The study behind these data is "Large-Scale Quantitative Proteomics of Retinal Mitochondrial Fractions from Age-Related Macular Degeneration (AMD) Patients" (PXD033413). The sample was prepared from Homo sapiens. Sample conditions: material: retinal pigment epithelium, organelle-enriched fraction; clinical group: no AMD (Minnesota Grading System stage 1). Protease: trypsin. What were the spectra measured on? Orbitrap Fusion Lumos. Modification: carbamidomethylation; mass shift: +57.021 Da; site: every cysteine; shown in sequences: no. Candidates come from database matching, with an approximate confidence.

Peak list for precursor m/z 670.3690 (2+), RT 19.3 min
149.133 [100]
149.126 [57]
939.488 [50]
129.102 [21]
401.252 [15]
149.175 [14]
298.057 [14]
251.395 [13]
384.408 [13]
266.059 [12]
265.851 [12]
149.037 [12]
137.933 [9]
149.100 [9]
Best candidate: KSGKPPLQNNEK
Confidence: 60%
Peaks accounted for:
939.488  y8
129.102  y1-H2O
401.252  b4